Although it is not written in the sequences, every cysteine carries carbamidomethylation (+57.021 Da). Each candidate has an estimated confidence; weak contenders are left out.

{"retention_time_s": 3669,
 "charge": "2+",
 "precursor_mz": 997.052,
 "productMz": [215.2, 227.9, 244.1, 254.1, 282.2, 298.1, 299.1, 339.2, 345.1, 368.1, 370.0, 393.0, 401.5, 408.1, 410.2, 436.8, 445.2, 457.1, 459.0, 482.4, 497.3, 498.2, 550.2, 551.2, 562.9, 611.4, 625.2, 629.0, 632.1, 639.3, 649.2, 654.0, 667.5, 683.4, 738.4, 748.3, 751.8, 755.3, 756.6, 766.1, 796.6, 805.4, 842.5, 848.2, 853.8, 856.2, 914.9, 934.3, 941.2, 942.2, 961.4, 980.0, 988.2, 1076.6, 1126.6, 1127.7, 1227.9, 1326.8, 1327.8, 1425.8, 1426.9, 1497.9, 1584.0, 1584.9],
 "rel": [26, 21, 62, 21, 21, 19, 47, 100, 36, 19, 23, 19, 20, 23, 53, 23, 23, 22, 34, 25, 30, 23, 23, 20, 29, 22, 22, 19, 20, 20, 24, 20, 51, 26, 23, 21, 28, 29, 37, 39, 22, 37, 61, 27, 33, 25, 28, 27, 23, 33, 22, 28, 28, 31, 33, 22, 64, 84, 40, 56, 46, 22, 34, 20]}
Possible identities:
#1 APLQSAVVTNAVSPAELTPK | 0.99
Mods: none | Chemical formula: C88H149N23O29 | Calculated monoisotopic mass: 1992.0892 Da | Bond coverage: 11 of 19 | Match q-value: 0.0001 | Protein match: Zinc finger protein 532 (ZNF532, Q9HCE3) | Species: Homo sapiens | Observed mass: 1992.089 Da
Matched peaks:
ion	m/z
y2	244.1
y3	345.1
y7	755.3
y8	842.5
y11	1126.6
y12	1227.9
y13	1326.8
y14	1425.8
y16	1584.0
b3	282.2
b4	410.2
b5	497.3
b7	667.5
b4-NH3	393.0
b6-H2O	550.2
b7-H2O	649.2
b8-H2O	748.3
a3	254.1
a7	639.3
a8 or y7-NH3	738.4
precursor-H2O^2+	988.2
y11 13C	1127.7
y13 13C	1327.8
y14 13C	1426.9
y16 13C	1584.9

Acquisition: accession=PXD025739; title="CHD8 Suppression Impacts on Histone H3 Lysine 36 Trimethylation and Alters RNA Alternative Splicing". The material is from Homo sapiens. Recorded for this sample: strain: iPSC-derived neural progenitor line GM8330-8; material: nuclear fraction; treatment: CHD8 immunoprecipitation (antibody NB100-60417, N-terminal); extract: co-immunoprecipitate, in-gel trypsin digest. Digested with trypsin. Precursors were fragmented using HCD; instrument: Orbitrap Fusion. Low-resolution MS/MS; allow 0.5 m/z on fragment masses.